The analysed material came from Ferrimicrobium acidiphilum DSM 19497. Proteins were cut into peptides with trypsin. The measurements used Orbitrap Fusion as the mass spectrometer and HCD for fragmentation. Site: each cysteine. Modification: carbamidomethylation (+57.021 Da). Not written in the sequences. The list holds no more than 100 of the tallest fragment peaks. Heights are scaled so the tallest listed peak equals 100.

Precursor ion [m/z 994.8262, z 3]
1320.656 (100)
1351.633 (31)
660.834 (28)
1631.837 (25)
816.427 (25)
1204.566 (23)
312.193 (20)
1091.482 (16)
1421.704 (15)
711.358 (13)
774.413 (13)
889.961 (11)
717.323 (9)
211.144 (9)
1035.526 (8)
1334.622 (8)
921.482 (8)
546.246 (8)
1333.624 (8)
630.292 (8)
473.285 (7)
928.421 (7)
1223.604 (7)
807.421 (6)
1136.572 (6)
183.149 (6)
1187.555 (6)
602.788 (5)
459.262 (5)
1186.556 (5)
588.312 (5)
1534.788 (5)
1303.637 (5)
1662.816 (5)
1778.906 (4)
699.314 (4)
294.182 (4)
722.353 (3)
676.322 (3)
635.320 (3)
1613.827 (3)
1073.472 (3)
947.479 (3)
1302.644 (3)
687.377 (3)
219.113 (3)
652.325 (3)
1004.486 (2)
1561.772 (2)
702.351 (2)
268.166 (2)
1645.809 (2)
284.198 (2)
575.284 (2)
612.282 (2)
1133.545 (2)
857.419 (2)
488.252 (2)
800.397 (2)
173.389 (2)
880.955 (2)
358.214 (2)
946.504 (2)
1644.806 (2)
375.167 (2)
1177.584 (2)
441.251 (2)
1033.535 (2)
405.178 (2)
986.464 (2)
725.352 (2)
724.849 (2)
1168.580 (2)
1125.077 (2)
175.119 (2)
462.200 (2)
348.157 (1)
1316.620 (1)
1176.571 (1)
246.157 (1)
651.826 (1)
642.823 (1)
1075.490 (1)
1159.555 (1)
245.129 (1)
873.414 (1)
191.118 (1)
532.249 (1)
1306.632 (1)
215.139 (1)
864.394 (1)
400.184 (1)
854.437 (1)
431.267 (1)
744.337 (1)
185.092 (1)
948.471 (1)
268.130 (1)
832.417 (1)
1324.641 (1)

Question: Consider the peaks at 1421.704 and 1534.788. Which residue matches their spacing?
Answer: Spacing 113.084 -> leucine or isoleucine (L/I), residue mass 113.084.

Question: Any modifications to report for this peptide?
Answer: Modifications to report: none.

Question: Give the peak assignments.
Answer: 175.119 = y1 +R; 246.157 = y2 +A; 473.285 = y4 +NL; 588.312 = y5 +D; 687.377 = y6 +V; 774.413 = y7 +S; 921.482 = y8 +F; 1035.526 = y9 +N; 1136.572 = y10 +T; 1223.604 = y11 +S; 1320.656 = y12 +P; 660.834 = y12++; 1421.704 = y13 +T; 711.358 = y13++; 1534.788 = y14 +L; 1631.837 = y15 +P; 816.427 = y15++; 1778.906 = y16 +F; 889.961 = y16++; 946.504 = y17++ +I; 219.113 = b2 +FA; 348.157 = b3 +E; 405.178 = b4 +G; 630.292 = b7 +PGA; 717.323 = b8 +S; 928.421 = b10 +PN; 1091.482 = b11 +Y; 1204.566 = b12 +I; 1351.633 = b13 +F; 1561.772 = b15 +PL; 1662.816 = b16 +T; 1302.644 = y12-H2O; 1303.637 = y12-NH3; 651.826 = y12-H2O++; 652.325 = y12-NH3++; 702.351 = y13-H2O++; 1613.827 = y15-H2O; 807.421 = y15-H2O++; 880.955 = y16-H2O++; 1125.077 = y20-NH3++; 1168.580 = y21-NH3++; 612.282 = b7-H2O; 699.314 = b8-H2O; 1073.472 = b11-H2O; 1186.556 = b12-H2O; 1333.624 = b13-H2O; 1334.622 = b13-NH3; 1644.806 = b16-H2O; 1645.809 = b16-NH3; 191.118 = a2; 1176.571 = a12; 183.149 = int. PL-CO; 185.092 = int. SP; 211.144 = int. PL; 215.139 = int. LT; 245.129 = int. FP; 294.182 = int. PLT-H2O; 312.193 = int. PLT; 358.214 = int. IFP; 375.167 = int. PNY; 400.184 = int. PSTN; 459.262 = int. FPLT; 462.200 = int. SPNY; 488.252 = int. PNYI; 635.320 = int. PNYIF; 1177.584 = a12 isotope; 1187.555 = b12-H2O isotope

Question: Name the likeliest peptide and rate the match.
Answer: FAEGPGASPNYIFPLTPSTNFSVDNLAR 0.99

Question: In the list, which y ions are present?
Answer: y1, y2, y4, y5, y6, y7, y8, y9, y10, y11, y12, y13, y14, y15, y16 and y17.

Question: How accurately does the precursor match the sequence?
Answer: Calculated m/z 994.8259 implies an error of +0.3 ppm.